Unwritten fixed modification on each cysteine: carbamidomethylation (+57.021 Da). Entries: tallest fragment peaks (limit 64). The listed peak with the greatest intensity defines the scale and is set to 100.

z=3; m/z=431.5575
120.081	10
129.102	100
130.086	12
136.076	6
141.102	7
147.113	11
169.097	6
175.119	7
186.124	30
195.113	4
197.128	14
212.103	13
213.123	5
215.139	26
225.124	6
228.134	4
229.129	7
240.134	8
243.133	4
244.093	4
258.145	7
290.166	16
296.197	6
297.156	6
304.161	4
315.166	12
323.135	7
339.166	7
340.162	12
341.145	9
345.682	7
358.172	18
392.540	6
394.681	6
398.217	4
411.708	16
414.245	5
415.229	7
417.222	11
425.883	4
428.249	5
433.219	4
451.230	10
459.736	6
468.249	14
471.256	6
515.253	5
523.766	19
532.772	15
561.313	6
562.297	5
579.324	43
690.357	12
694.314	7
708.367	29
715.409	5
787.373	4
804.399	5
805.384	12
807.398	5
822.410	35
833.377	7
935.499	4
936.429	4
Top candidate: [Carbamyl]-GKELNEFREK - 0.99
Mods: carbamylation on the N-terminus; Precursor mass error: -1.1 ppm; Cleavages seen: 7 of 9; Observed mass: 1291.651 Da
Peak assignments: 147.113 [y1 +K], 579.324 [y4 +FRE], 290.166 [y4++], 708.367 [y5 +E], 822.410 [y6 +N], 411.708 [y6++], 935.499 [y7 +L], 468.249 [y7++], 532.772 [y8++ +E], 398.217 [y9+++ +K], 229.129 [b2 +[Carbamyl]-GK], 358.172 [b3 +E], 471.256 [b4 +L], 129.102 [y1-H2O], 130.086 [y1-NH3], 258.145 [y2-H2O], 414.245 [y3-H2O], 415.229 [y3-NH3], 561.313 [y4-H2O], 562.297 [y4-NH3], 690.357 [y5-H2O], 345.682 [y5-H2O++], 804.399 [y6-H2O], 805.384 [y6-NH3], 459.736 [y7-NH3++], 523.766 [y8-H2O++], 212.103 [b2-NH3], 340.162 [b3-H2O], 341.145 [b3-NH3], 425.883 [parent-NH3+++], 215.139 [int. EL-CO], 225.124 [int. EL-H2O], 228.134 [int. LN], 243.133 [int. EL], 244.093 [int. NE], 433.219 [int. EFR], 120.081 [imm(F)]

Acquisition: The biological material was derived from Homo sapiens. Conditions of this sample: clinical group: histologically normal; time: fetal; material: testis; extract: basic reversed-phase peptide fractionation; method: basic reversed-phase fractionation, LTQ Orbitrap Elite; fraction: 05. Protease used: trypsin. Acquired with HCD fragmentation.